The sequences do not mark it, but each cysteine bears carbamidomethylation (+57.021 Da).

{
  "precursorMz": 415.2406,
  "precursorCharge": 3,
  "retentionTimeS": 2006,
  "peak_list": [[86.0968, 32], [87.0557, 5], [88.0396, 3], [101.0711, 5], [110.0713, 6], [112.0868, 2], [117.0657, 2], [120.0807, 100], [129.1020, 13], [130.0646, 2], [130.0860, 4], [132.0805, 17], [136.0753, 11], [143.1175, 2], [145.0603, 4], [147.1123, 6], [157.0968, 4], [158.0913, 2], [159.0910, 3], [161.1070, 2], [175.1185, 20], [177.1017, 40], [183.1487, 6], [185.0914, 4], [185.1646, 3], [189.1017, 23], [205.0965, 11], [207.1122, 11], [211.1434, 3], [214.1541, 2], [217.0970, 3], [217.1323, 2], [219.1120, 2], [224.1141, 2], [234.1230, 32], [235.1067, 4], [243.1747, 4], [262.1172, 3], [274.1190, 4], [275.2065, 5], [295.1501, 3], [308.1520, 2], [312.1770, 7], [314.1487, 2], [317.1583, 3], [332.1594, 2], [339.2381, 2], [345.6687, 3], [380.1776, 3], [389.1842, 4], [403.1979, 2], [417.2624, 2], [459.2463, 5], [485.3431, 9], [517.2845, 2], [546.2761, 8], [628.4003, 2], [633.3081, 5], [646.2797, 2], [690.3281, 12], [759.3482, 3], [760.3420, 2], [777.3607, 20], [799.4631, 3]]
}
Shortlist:
#1 LPSFAQDPIKK (high)
Elemental formula: C58H94N14O16
Theoretical neutral mass: 1242.6972 Da
Precursor mass error: +2.2 ppm
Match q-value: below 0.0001
Precursor neutral mass: 1242.700 Da
Stretches of unproven order: L1-P2, S3-F4, A5-D7, P8-I9
Assigned peaks:
mz,ion
120.0807,F immonium
86.0968,L/I immonium
129.1020,y1-H2O
485.3431,y4
147.1123,y1
183.1487,a2
101.0711,Q immonium
275.2065,y2
243.1747,y4++
130.0860,y1-NH3
799.4631,y7
211.1434,b2
88.0396,D immonium
403.1979,internal PSFA
332.1594,internal PSF
314.1487,internal PSF-H2O
339.2381,internal PIK
646.2797,internal PSFAQD
517.2845,y9++

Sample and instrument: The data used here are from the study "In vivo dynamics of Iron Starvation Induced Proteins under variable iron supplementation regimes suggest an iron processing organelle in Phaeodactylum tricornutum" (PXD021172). Taxon: Phaeodactylum tricornutum. Conditions of this sample: material: cells. Proteolytic enzyme: trypsin. Measured on Q Exactive Plus.